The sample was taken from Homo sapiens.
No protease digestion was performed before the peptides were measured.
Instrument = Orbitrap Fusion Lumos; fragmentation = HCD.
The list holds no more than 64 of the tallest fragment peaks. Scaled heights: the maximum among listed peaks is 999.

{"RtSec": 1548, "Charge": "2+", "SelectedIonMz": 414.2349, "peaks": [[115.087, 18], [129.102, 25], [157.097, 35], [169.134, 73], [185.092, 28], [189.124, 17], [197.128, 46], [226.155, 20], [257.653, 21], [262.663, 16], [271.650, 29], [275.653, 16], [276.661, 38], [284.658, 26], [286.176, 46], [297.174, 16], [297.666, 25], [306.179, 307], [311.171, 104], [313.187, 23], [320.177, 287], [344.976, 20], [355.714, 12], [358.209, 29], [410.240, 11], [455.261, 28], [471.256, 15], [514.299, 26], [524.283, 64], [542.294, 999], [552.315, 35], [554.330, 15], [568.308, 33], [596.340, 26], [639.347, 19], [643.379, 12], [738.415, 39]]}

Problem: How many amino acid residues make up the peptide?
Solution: Length: 9 residues.

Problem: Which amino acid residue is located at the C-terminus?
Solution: Alanine, i.e. A.

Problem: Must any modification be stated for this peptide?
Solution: No modifications to list.

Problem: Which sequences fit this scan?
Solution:
- SPKTGAPVA (prob. 99%)

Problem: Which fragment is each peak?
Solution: 542.294 -> b6, 320.177 -> b7^2, 311.171 -> b7-H2O^2, 169.134 -> int PV-CO, 524.283 -> b6-H2O, 197.128 -> int PV, 286.176 -> y3, 738.415 -> b8, 157.097 -> a2, 552.315 -> int PKTGAP, 358.209 -> int KTGA, 271.650 -> b6^2, 185.092 -> b2, 455.261 -> int PKTGA, 514.299 -> a6, 313.187 -> b3, 226.155 -> int PK, 639.347 -> b7, 189.124 -> y2, 471.256 -> b5, 643.379 -> y7

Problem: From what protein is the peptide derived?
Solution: Sialic acid-binding Ig-like lectin 11 (SIGLEC11, Q96RL6), residues 79 to 87 (shared; other genes: 1).

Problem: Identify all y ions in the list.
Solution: y2, y3 and y7.

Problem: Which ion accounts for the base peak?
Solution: The m/z 542.294 peak is b6, meaning the first 6 residues (SPKTGA), charge 1+.

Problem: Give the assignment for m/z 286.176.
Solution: The peak at m/z 286.176 is the ion y3, which here means the last 3 residues (PVA), charge 1+.